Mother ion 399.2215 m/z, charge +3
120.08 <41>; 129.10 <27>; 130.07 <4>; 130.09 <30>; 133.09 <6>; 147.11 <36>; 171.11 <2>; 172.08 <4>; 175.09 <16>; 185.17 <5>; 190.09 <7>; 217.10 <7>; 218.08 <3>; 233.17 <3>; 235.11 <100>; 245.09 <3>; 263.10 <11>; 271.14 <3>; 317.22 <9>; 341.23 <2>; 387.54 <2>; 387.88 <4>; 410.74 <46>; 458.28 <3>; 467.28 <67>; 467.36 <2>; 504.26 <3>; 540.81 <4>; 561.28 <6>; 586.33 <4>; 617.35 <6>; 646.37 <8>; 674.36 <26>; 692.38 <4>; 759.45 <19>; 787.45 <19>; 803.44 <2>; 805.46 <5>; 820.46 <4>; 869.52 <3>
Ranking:
1. DFLARFEGLK, fair, 65%
2. DFIARFEGLK, speculative, 35%
Fragment assignments for the leading candidate: y1 at 147.11; y3 at 317.22; y7 at 820.46; y7++ at 410.74; y8++ at 467.28; y9++ at 540.81; b2 at 263.10; y1-H2O at 129.10; y1-NH3 at 130.09; y7-NH3 at 803.44; y8-H2O++ at 458.28; b2-H2O at 245.09; a2 at 235.11; internal-GL at 171.11; internal-LAR at 341.23; internal-ARFE at 504.26; imm F at 120.08

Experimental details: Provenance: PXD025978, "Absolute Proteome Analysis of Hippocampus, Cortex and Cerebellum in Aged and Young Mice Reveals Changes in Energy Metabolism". The biological source of the sample is Mus musculus. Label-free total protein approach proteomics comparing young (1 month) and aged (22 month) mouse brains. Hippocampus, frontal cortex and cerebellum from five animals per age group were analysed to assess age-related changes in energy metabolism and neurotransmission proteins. Sample details: strain: C57BL/10J; extract: SDS lysate, MED FASP LysC and trypsin digest. Digestion: trypsin. Setup: Q Exactive HF, HCD.